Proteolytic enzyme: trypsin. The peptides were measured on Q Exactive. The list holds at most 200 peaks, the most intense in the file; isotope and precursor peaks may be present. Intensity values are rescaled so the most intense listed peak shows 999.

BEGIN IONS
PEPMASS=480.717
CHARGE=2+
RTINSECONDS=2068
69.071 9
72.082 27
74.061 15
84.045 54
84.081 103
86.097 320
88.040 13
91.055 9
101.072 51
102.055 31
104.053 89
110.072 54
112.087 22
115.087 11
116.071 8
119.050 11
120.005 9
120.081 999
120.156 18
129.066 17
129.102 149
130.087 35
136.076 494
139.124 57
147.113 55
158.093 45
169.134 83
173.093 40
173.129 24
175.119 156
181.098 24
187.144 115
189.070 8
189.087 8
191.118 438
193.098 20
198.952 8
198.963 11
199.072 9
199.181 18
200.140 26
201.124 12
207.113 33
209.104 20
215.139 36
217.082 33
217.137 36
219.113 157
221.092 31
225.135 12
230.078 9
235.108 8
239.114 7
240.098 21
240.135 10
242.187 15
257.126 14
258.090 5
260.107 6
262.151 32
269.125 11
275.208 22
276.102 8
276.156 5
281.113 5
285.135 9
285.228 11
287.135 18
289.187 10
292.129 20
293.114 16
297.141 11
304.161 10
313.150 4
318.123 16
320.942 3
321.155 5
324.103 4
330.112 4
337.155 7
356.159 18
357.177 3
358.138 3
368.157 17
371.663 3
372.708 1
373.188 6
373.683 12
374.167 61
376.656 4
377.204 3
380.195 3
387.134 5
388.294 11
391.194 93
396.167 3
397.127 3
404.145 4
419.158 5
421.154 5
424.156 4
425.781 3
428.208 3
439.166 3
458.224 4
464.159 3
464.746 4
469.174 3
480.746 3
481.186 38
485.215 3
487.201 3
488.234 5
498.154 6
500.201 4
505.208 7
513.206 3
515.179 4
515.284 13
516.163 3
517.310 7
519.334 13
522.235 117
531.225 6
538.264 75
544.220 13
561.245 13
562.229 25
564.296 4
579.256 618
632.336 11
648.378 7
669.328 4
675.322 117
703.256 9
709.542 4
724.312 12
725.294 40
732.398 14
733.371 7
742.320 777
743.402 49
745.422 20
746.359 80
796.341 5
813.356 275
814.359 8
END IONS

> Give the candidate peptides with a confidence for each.
FAYGMSER
Est. probability: 99%

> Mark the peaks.
* 175.119 = y1
* 304.161 = y2
* 391.194 = y3
* 522.235 = y4
* 579.256 = y5
* 742.320 = y6
* 371.663 = y6 2+
* 813.356 = y7
* 219.113 = b2
* 158.093 = y1-NH3
* 287.135 = y2-NH3
* 374.167 = y3-NH3
* 505.208 = y4-NH3
* 561.245 = y5-H2O
* 562.229 = y5-NH3
* 724.312 = y6-H2O
* 725.294 = y6-NH3
* 191.118 = a2
* 189.070 = internal GM
* 189.087 = internal SE-CO
* 193.098 = internal YG-CO
* 199.072 = internal SE-H2O
* 207.113 = internal AY-CO
* 217.082 = internal SE
* 221.092 = internal YG
* 235.108 = internal AY
* 258.090 = internal GMS-H2O
* 276.102 = internal GMS
* 292.129 = internal AYG
* 439.166 = internal YGMS
* 84.045 = E-H2O immonium
* 102.055 = E immonium
* 104.053 = M immonium
* 112.087 = R-NH3 immonium
* 120.081 = F immonium
* 136.076 = Y immonium
* 814.359 = y7 iso1
Probably mixed in: LMQQQYEMLKK (3+), giving y1 147.113, y2 275.208, b3 373.188, y3 388.294, y4 519.334, y5 648.378